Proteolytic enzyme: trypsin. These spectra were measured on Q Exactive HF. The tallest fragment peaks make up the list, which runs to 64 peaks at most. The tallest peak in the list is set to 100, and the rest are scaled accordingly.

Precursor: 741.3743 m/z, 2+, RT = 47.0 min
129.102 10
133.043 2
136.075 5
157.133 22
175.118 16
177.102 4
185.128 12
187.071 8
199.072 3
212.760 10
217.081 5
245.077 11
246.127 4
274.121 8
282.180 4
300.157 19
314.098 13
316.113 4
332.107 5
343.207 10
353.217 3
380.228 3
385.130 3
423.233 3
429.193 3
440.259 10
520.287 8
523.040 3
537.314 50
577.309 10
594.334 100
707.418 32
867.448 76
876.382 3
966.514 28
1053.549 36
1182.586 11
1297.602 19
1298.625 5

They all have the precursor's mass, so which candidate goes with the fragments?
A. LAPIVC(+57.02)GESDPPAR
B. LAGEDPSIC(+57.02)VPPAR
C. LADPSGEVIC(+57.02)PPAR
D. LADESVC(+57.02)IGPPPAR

The answer is D.

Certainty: secure, 99%
Assigned peaks:
ion	m/z
y6	594.334
y8	867.448
y5	537.314
y10	1053.549
y7	707.418
y9	966.514
a2	157.133
b3	300.157
y12	1297.602
y1	175.118
int DES-H2O	314.098
b2	185.128
int DE	245.077
y11	1182.586
y4	440.259
y6-NH3	577.309
y3	343.207
int C(+57.02)I	274.121
y5-NH3	520.287
int AD	187.071
int DES	332.107
int ES	217.081
int C(+57.02)I-CO	246.127
int ADE	316.113
int ES-H2O	199.072
b4	429.193
y4-NH3	423.233
Imm-C(cam)	133.043